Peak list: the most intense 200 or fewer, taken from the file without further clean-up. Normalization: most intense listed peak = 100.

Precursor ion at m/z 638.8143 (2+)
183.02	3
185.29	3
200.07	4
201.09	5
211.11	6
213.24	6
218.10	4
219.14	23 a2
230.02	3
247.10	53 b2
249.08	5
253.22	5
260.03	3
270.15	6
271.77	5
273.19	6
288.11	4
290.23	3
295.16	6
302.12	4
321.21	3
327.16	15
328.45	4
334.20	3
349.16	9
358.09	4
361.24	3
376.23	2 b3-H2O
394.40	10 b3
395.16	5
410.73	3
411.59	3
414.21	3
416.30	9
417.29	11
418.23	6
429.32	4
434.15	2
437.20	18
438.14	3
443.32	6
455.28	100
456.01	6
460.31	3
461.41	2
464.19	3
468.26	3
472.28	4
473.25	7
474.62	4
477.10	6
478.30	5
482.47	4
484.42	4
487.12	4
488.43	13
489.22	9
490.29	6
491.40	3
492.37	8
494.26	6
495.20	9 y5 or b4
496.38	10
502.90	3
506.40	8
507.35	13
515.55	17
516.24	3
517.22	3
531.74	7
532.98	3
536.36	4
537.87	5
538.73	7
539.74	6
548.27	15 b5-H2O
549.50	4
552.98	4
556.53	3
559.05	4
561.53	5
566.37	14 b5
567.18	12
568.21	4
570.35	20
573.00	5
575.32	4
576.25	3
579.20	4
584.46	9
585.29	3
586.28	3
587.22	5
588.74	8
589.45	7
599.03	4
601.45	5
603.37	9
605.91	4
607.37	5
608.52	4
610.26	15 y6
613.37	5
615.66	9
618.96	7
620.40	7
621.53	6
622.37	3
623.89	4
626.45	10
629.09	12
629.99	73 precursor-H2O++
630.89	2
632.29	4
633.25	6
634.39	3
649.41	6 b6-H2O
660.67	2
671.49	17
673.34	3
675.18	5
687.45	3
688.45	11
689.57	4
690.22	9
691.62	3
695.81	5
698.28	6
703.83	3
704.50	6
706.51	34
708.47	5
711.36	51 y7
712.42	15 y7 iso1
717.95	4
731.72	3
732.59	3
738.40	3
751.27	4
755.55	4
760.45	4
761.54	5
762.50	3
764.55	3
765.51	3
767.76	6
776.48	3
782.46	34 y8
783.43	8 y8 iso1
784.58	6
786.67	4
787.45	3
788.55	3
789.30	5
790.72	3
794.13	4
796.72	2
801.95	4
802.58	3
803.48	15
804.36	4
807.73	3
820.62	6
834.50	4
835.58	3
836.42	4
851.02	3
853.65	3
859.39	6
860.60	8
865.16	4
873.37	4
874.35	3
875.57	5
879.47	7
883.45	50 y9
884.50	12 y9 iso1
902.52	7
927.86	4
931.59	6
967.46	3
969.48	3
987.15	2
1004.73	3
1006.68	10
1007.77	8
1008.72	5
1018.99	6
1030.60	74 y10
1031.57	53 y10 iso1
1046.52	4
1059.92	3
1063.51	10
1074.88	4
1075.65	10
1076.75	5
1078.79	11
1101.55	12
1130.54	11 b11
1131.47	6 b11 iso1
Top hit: FVFTATDGGYAK, probability 99%
PTMs: none | Formula: C60H85N13O18 | Mass error: +0.4 ppm | Intensity explained: 33% | Cleavages seen: 6 of 11 | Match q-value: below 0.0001 | Observed mass: 1275.614 Da

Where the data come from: The sample analysed here came from Cutibacterium granulosum DSM 20700. Proteins were subjected to digestion with trypsin. The instrument in this experiment was Orbitrap Fusion Lumos; ions were fragmented by CID. Fragments were measured at unit resolution, so match them within 0.5 m/z.